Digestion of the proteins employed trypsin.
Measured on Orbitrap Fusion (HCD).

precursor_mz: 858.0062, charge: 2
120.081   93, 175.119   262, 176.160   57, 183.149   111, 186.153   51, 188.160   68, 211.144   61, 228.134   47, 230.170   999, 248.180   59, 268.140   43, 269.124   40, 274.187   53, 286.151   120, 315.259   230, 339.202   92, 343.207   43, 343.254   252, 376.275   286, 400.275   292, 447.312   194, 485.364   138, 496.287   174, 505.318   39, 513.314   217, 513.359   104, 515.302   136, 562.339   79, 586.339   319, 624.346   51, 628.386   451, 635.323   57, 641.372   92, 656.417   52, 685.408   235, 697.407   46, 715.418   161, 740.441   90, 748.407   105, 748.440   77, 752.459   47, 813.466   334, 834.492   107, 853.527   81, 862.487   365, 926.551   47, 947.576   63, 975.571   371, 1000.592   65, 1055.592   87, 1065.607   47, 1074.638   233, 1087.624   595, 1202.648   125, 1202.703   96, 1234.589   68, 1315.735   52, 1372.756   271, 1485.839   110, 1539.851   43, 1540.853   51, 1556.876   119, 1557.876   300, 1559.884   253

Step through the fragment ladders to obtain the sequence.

The precursor at m/z 858.0062 with charge 2+ has a neutral mass of 1713.998 Da.

y ladder as read from the C-terminus, with water plus a proton (19.018) as the base:
y1 175.119: +156.101 = R
y? 513.314: +338.195 = an unresolved gap
y? 641.372: +128.058 = Q
y? 740.441: +99.069 = V
y? 853.527: +113.086 = L/I
y? 1000.592: +147.065 = F
y? 1087.624: +87.032 = S
y? 1202.648: +115.024 = D
y? 1315.735: +113.087 = L/I
y? 1372.756: +57.021 = G
MH+ exceeds the last y ion by 342.25, corresponding to L/I with the terminal +229.16

With a proton (1.007) as the starting point, the b ladder from the N-terminus reads:
b1 343.254: +342.247 = L/I with the terminal +229.16
b2 400.275: +57.021 = G
b3 513.359: +113.084 = L/I
b4 628.386: +115.027 = D
b5 715.418: +87.032 = S
b6 862.487: +147.069 = F
b7 975.571: +113.084 = L/I
b8 1074.638: +99.067 = V
b9 1202.703: +128.065 = Q

From these steps alone: [TMT6plex]-LGLDSFLVQ[338.195 Da]R. Any L could be I.

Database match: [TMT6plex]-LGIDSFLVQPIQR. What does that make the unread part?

338.195 = PIQ (calculated 338.195)
The whole peptide comes to 1713.998 Da, against 1713.998 measured.

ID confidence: high
Peak annotations: tag ion at 230.17 | y9 at 1087.62 | b4 at 628.39 | b7 at 975.57 | b6 at 862.49 | b2 at 400.28 | y12 at 1372.76 | y1 at 175.12 | b1 at 343.25 | b8 at 1074.64 | a1 at 315.26 | y4 at 513.31 | y4-NH3 at 496.29 | b5 at 715.42 | a3 at 485.36 | y10 at 1202.65 | y2-NH3 at 286.15 | int(PI-CO) at 183.15 | a6 at 834.49 | b3 at 513.36 | b9 at 1202.70 | imm. F at 120.08 | y5 at 641.37 | int(QPI) at 339.20 | y6 at 740.44 | y7 at 853.53 | y8 at 1000.59 | a7 at 947.58 | int(PI) at 211.14 | y11 at 1315.74 | y5-NH3 at 624.35 | int(VQ) at 228.13 | b5-H2O at 697.41